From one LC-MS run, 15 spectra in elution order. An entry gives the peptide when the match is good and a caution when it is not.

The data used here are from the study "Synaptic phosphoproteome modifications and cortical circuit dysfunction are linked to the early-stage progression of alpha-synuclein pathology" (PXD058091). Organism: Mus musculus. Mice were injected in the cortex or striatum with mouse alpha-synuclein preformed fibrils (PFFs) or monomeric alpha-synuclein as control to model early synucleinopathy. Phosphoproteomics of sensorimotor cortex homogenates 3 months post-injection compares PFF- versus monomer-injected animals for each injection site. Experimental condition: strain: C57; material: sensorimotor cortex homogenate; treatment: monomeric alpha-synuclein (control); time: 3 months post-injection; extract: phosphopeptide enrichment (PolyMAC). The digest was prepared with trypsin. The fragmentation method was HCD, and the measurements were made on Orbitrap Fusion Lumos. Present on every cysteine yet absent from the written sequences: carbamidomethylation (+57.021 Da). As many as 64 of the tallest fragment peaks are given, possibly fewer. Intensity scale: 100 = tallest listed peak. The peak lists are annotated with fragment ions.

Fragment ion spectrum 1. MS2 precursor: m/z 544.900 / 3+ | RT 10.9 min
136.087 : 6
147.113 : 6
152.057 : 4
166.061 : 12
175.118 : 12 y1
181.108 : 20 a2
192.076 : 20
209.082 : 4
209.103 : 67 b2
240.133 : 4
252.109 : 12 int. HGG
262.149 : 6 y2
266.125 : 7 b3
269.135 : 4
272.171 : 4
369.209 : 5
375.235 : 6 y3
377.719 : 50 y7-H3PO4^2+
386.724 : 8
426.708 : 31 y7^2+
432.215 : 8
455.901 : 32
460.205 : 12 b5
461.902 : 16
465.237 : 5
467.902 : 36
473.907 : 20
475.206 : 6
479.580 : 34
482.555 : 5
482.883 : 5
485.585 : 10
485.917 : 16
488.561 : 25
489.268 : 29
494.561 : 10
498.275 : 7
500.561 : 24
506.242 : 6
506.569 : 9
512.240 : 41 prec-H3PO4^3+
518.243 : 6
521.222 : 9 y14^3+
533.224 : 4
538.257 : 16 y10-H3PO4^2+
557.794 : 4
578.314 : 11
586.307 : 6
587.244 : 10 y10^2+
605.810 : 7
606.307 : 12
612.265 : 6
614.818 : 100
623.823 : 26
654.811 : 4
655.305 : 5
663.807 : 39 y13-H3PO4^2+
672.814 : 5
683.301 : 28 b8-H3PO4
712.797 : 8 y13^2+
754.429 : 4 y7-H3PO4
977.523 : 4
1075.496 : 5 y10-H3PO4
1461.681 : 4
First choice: AHGGHPGS[Phospho]PRGS[Phospho]LSR 0.98
Calculated monoisotopic mass: 1631.6719 Da | Source protein: Proline-rich transmembrane protein 2 (Prrt2, E9PUL5) | Location: 237-251 | Taxon: Mus musculus | Order taken from the database: G4-H5, P6-S8, P9-S12

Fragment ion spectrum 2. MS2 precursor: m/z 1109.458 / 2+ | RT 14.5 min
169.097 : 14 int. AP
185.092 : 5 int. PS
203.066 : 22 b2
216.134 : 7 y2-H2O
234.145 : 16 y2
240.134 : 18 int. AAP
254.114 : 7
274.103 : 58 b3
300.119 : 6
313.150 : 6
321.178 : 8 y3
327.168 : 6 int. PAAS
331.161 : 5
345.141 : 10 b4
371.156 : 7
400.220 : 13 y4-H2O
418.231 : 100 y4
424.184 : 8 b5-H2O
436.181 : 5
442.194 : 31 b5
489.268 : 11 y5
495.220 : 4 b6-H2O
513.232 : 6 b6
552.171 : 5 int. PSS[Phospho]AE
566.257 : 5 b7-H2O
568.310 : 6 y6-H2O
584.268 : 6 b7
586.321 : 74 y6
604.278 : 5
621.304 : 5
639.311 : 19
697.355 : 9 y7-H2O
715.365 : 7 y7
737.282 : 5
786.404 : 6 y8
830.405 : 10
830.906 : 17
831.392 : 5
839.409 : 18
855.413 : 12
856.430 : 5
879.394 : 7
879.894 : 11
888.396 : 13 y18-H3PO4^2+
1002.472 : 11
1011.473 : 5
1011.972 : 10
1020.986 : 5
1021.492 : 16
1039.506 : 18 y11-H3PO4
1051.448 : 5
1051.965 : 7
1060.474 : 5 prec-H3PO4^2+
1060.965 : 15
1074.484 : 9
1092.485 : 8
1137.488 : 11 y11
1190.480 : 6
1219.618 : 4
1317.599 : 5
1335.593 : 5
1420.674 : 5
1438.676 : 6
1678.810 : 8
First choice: SDAAPAASDS[Phospho]KPSS[Phospho]AEPAPSSK 0.45; else SDAAPAASDS[Phospho]KPS[Phospho]SAEPAPSSK 0.20; else SDAAPAAS[Phospho]DSKPSS[Phospho]AEPAPSSK 0.20; else SDAAPAAS[Phospho]DSKPS[Phospho]SAEPAPSSK 0.10
Too few site-determining ions to place the modification firmly.
Source protein: Brain acid soluble protein 1 (Basp1, Q91XV3) | Location: 160-181 | Taxon: Mus musculus

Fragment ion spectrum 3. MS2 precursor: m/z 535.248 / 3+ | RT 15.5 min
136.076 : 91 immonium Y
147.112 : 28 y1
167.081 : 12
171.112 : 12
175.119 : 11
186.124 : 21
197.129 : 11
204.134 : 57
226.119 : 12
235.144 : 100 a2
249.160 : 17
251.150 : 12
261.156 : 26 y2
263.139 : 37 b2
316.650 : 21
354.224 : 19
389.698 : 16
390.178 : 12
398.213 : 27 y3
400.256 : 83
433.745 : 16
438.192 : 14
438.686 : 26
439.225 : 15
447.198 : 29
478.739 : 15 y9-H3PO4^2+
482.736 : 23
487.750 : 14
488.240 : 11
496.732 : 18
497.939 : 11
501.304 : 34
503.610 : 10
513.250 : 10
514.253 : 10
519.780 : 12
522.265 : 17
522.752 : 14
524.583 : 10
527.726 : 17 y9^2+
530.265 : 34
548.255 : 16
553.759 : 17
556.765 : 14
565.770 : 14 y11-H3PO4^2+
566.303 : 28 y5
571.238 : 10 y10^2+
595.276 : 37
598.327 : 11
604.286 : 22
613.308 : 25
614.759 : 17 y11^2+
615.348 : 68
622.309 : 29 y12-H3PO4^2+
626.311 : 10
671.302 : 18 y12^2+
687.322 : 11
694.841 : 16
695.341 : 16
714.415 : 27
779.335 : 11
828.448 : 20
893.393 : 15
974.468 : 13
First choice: VYISSPHSS[Phospho]PAHNK 0.60; else VYISSPHS[Phospho]SPAHNK 0.20; else VYISS[Phospho]PHSSPAHNK 0.15
Too few site-determining ions to place the modification firmly.
Source protein: WD repeat-containing protein 11 (Wdr11, Q8K1X1) | Location: 201-214 | Taxon: Mus musculus

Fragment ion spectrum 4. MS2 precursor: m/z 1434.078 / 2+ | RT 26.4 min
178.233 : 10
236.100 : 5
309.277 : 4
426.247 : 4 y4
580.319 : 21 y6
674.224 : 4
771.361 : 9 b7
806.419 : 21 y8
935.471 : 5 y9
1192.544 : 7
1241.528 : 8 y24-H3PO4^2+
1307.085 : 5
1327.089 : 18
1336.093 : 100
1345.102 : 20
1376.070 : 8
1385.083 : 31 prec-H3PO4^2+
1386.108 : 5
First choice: SAEPTREPGAEAES[Phospho]GSES[Phospho]EPEPGPGPR 0.15; else SAEPTREPGAEAESGS[Phospho]ES[Phospho]EPEPGPGPR 0.15; else SAEPTREPGAEAES[Phospho]GS[Phospho]ESEPEPGPGPR 0.15
Too few site-determining ions to place the modification firmly.

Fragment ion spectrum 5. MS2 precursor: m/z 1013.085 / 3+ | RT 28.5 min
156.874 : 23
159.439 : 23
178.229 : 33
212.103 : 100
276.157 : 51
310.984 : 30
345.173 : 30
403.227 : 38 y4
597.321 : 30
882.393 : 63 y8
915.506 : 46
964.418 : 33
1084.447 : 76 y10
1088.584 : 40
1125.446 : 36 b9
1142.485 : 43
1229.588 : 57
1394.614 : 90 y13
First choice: [Gln->pyro-Glu]-QET[Phospho]PDHPKEGASSSEPNVSDYNSDNAAK 0.25; else [Gln->pyro-Glu]-QETPDHPKEGASSS[Phospho]EPNVSDYNSDNAAK 0.10; else [Gln->pyro-Glu]-QETPDHPKEGASS[Phospho]SEPNVSDYNSDNAAK 0.10; else [Gln->pyro-Glu]-QETPDHPKEGAS[Phospho]SSEPNVSDYNSDNAAK 0.10
Too few site-determining ions to place the modification firmly.

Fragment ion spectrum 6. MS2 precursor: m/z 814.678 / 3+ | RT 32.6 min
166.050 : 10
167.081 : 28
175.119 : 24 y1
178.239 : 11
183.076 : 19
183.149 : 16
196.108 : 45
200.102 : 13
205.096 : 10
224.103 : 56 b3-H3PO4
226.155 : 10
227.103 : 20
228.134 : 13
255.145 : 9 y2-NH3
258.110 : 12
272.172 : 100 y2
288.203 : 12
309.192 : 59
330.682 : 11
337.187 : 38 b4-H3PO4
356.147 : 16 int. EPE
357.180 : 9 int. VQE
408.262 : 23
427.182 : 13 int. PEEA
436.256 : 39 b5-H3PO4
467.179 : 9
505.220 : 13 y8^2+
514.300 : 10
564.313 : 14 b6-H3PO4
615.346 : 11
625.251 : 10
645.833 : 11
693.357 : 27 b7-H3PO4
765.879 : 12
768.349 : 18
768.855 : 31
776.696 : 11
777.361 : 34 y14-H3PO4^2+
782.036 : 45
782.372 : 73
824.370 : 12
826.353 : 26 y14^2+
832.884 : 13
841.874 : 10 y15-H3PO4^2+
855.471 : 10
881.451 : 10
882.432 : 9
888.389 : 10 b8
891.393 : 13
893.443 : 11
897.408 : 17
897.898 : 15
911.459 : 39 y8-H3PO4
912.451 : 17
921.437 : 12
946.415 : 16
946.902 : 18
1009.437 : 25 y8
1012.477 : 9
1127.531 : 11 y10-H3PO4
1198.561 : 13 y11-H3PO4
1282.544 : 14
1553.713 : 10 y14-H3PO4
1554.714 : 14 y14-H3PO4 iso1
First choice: GS[Phospho]PIVQEPEEASEPKEESS[Phospho]PR 0.80; else GS[Phospho]PIVQEPEEASEPKEES[Phospho]SPR 0.20
Too few site-determining ions to place the modification firmly.
Source protein: Ankyrin-2 (Ank2, Q8C8R3) | Location: 3763-3783 | Taxon: Mus musculus

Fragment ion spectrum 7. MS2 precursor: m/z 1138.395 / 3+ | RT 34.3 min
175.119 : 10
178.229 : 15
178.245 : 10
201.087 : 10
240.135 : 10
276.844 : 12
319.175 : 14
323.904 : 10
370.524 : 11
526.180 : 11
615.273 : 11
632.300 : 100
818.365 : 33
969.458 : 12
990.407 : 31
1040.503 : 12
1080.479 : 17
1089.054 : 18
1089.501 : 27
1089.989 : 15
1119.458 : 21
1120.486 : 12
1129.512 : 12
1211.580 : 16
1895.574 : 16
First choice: unknown

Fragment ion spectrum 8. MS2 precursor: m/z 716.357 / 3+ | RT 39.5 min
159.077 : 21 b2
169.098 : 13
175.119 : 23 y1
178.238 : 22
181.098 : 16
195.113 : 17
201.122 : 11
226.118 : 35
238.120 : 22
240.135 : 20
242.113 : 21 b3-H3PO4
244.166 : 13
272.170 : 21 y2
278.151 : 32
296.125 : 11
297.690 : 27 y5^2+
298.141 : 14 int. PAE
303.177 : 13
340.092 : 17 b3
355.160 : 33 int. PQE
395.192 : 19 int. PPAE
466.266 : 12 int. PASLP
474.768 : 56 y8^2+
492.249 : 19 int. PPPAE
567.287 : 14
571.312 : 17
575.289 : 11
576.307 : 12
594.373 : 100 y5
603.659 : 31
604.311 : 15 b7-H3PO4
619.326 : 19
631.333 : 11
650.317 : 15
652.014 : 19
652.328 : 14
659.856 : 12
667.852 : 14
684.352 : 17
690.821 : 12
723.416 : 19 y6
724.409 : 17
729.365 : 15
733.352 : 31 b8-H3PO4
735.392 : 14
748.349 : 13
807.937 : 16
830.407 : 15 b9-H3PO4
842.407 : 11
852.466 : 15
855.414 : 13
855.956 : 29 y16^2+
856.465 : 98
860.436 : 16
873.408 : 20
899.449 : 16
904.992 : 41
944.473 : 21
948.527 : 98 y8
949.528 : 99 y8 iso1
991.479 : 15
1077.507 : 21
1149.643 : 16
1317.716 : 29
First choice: SAT[Phospho]PPPAEPASLPQEPPKPR 0.75; else S[Phospho]ATPPPAEPASLPQEPPKPR 0.15; else SATPPPAEPAS[Phospho]LPQEPPKPR 0.05
Too few site-determining ions to place the modification firmly.
Source protein: Ras GTPase-activating protein-binding protein 2 (G3bp2, Q3U931) | Location: 225-244 | Taxon: Mus musculus

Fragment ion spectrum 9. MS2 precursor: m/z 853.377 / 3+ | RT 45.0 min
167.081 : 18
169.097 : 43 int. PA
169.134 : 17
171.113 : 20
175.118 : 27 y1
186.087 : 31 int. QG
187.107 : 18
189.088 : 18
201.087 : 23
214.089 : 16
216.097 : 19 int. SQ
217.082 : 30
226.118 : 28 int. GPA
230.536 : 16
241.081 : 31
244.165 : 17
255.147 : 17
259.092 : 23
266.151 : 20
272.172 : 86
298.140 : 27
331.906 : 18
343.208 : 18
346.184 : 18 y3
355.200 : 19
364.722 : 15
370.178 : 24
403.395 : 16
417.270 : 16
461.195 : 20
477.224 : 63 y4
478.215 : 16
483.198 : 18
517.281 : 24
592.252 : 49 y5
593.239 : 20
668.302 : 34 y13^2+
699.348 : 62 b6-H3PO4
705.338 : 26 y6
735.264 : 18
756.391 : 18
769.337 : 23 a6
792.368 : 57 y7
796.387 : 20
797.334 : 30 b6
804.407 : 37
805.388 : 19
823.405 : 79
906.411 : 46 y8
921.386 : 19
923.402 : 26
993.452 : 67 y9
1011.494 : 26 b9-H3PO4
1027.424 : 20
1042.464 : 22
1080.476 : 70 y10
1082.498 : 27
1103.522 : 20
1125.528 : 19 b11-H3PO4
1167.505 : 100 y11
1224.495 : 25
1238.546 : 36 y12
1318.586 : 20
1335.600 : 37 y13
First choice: KMS[Phospho]LQEPSQGGPASSSNSLDMNGR 0.98
Calculated monoisotopic mass: 2557.0938 Da | Source protein: Calcium/calmodulin-dependent protein kinase kinase 2 (Camkk2, Q8C078) | Location: 97-120 | Taxon: Mus musculus | Order taken from the database: K1-E6, P7-G11, N22-G23

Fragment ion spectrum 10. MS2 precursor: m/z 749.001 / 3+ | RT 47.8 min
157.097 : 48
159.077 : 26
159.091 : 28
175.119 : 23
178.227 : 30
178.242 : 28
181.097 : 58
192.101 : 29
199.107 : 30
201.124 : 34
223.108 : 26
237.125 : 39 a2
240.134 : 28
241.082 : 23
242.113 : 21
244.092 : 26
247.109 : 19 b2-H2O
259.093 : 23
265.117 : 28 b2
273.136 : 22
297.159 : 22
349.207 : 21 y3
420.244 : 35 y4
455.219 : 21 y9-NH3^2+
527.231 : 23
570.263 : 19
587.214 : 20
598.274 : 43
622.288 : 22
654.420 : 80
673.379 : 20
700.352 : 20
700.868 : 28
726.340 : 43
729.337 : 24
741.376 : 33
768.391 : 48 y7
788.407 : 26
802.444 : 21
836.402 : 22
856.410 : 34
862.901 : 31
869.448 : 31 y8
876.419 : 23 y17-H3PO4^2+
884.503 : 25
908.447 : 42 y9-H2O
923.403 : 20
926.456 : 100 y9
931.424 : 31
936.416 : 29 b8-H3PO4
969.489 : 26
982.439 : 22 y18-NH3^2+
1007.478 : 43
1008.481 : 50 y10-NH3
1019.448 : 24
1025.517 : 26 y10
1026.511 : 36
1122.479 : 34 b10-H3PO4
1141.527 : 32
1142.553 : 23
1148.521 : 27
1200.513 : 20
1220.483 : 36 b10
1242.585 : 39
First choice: YTMSRS[Phospho]LDGEVGTGQYATTK 0.50; else YTMS[Phospho]RSLDGEVGTGQYATTK 0.35
Too few site-determining ions to place the modification firmly.

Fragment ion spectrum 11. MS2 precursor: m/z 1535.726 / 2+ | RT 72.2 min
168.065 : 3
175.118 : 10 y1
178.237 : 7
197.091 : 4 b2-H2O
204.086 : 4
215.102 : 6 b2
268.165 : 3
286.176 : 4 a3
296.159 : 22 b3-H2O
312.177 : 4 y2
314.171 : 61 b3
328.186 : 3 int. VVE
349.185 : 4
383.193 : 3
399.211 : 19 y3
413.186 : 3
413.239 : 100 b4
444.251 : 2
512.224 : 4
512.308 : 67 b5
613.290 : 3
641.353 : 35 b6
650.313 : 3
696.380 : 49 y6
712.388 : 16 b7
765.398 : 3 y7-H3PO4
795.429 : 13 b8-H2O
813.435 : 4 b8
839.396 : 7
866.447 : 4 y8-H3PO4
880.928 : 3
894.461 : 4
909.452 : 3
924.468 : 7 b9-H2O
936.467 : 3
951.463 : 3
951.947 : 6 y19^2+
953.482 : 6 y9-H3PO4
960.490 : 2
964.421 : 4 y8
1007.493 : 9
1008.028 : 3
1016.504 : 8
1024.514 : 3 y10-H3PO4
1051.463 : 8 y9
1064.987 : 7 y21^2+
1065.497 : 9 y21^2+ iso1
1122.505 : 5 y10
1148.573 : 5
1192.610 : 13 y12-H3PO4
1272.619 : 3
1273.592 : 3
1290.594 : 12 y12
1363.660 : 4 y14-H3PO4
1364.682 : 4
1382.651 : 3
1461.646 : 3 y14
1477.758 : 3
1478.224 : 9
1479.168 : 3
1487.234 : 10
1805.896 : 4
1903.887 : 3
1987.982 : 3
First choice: [Acetyl]-ATVVVEATEPEPSGSIGNPAASTS[Phospho]PSLSHR 0.98
Calculated monoisotopic mass: 3069.4292 Da | Source protein: Microtubule-associated protein 1B (Map1b, P14873) | Location: 2-31 | Taxon: Mus musculus | Order taken from the database: A1-T2, P10-E11, P12-I16, G17-N18, P19-A20, T23-S24, P25-L27

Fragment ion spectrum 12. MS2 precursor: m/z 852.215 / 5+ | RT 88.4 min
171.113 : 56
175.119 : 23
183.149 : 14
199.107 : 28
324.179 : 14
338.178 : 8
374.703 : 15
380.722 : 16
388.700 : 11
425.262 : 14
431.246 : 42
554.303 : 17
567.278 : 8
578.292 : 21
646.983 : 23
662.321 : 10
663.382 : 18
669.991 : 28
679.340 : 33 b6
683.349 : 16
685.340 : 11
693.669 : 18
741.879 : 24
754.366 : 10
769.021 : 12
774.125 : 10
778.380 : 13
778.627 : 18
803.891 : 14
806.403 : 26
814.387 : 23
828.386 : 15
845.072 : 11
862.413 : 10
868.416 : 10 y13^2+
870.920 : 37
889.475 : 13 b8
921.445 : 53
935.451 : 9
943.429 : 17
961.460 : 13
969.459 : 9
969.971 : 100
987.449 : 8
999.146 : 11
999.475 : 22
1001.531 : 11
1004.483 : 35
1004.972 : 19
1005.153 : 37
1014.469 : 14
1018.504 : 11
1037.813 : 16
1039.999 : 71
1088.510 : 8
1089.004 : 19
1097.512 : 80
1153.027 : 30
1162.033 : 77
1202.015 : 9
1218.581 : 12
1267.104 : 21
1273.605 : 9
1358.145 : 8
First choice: LLLTGT[Phospho]PLQNSLMELWSLM[Oxidation]HFLMPHVFQS[Phospho]HREFK 0.10; else LLLT[Phospho]GTPLQNSLMELWSLM[Oxidation]HFLMPHVFQS[Phospho]HREFK 0.10; else LLLTGT[Phospho]PLQNSLMELWS[Phospho]LM[Oxidation]HFLMPHVFQSHREFK 0.05; else LLLT[Phospho]GTPLQNS[Phospho]LMELWSLMHFLM[Oxidation]PHVFQSHREFK 0.05
Too few site-determining ions to place the modification firmly.

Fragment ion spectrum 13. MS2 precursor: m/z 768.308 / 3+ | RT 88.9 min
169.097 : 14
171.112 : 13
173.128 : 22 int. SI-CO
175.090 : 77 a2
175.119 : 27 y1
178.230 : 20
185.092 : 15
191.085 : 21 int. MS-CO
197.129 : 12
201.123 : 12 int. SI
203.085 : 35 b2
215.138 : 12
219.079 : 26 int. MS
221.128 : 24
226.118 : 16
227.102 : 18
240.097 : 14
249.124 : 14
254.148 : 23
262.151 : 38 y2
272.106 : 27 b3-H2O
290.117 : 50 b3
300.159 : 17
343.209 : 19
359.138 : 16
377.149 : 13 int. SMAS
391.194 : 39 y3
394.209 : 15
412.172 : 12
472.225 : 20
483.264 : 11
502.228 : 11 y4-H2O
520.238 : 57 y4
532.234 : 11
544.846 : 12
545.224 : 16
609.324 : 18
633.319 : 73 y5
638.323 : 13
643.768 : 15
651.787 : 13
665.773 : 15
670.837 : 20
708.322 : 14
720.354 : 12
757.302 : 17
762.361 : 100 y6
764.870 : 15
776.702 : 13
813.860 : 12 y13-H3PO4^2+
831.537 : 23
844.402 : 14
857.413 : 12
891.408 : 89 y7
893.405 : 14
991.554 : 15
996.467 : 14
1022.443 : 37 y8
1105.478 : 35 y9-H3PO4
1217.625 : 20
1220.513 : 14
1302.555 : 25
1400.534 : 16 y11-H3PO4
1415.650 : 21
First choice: AMSMASILT[Phospho]NT[Phospho]MEELEESR 0.60; else AMSMAS[Phospho]ILT[Phospho]NTMEELEESR 0.20; else AMSMAS[Phospho]ILTNT[Phospho]MEELEESR 0.15
Too few site-determining ions to place the modification firmly.
Source protein: Sodium channel protein type 2 subunit alpha (Scn2a, B1AWN6) | Location: 705-723 | Taxon: Mus musculus

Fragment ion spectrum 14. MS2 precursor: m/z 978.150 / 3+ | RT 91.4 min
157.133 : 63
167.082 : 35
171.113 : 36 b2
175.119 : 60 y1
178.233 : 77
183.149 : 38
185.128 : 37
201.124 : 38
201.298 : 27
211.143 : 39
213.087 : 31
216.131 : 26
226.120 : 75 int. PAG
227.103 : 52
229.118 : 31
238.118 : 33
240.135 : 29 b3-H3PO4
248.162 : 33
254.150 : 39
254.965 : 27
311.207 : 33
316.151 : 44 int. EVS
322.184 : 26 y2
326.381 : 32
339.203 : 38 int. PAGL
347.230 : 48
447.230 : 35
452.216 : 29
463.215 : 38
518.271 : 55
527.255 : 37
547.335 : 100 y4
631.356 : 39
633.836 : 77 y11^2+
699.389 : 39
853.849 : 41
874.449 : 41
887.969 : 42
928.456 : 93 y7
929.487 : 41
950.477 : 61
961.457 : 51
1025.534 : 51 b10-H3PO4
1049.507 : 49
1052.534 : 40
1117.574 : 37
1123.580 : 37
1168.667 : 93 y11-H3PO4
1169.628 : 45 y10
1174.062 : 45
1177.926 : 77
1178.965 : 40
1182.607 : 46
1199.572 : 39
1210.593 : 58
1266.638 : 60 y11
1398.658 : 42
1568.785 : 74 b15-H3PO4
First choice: AVS[Phospho]EVSINRSLDSLDPAGLLTS[Phospho]PKFR 0.40; else AVSEVS[Phospho]INRSLDSLDPAGLLTS[Phospho]PKFR 0.20; else AVSEVSINRS[Phospho]LDSLDPAGLLTS[Phospho]PKFR 0.10; else AVSEVSINRSLDS[Phospho]LDPAGLLTS[Phospho]PKFR 0.05
Too few site-determining ions to place the modification firmly.

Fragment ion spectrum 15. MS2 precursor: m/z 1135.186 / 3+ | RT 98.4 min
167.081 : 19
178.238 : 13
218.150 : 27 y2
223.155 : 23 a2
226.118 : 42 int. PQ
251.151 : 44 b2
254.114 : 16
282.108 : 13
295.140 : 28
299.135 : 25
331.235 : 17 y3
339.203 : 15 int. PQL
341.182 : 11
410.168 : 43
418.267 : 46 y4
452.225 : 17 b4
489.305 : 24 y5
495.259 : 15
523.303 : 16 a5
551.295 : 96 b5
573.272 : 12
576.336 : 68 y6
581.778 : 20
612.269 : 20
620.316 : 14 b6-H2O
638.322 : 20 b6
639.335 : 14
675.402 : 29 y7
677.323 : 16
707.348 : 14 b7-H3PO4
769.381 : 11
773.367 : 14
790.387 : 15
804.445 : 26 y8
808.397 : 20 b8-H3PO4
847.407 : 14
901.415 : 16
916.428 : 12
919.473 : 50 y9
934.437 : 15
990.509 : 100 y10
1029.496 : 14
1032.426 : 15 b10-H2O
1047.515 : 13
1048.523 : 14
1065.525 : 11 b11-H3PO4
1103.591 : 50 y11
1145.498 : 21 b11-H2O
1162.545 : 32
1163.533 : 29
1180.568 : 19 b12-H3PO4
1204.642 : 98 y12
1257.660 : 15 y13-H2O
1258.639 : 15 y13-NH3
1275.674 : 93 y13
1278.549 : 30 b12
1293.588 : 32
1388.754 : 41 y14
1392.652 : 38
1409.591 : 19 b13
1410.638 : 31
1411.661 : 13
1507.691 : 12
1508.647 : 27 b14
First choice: HLSNVSS[Phospho]TGSIDMVDS[Phospho]PQLATLADEVSASLAK 0.55; else HLSNVSST[Phospho]GSIDMVDS[Phospho]PQLATLADEVSASLAK 0.25; else HLSNVSSTGS[Phospho]IDMVDS[Phospho]PQLATLADEVSASLAK 0.15; else HLSNVS[Phospho]STGSIDMVDS[Phospho]PQLATLADEVSASLAK 0.05
Too few site-determining ions to place the modification firmly.
Source protein: Microtubule-associated protein tau (Mapt, P10637) | Location: 699-730 | Taxon: Mus musculus